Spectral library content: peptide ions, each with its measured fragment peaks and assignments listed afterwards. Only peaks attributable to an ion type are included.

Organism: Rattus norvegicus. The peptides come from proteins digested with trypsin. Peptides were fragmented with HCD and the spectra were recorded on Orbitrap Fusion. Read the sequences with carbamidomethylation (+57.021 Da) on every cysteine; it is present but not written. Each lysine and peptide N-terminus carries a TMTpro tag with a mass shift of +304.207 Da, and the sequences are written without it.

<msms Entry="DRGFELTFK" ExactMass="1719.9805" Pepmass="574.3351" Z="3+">
<peak_mz>120.08 288.68 305.21 420.24 451.32 455.24 511.78 553.30 562.31 598.39 616.34 699.44 763.41 780.43 892.45 909.48</peak_mz>
<intensity>916 153 332 335 1000 402 162 159 221 487 412 423 360 198 295 332</intensity>
<ann>"imm F" "b(2)^2+" "whole tag" "b(1)" "y(1)" "b(5)^2+" "b(6)^2+" "b(7)-H2O^2+" "b(7)^2+" "y(2)" "b(3)-NH3" "y(3)" "b(4)-NH3" "b(4)" "b(5)-NH3" "b(5)"</ann>
</msms>
P(correct): 0.99

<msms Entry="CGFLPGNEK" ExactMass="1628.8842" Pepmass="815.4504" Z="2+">
<peak_mz>120.08 305.21 451.32 465.24 522.27 562.35 580.36 641.34 669.33 754.42 782.42 848.48 1050.54 1179.58</peak_mz>
<intensity>96 636 1000 112 136 73 435 228 347 140 245 350 195 135</intensity>
<ann>"imm F" "whole tag" "y(1)" "b(1)" "b(2)" "y(2)-H2O" "y(2)" "a(3)" "b(3)" "a(4)" "b(4)" "y(5)" "b(7)" "b(8)"</ann>
</msms>
P(correct): 0.99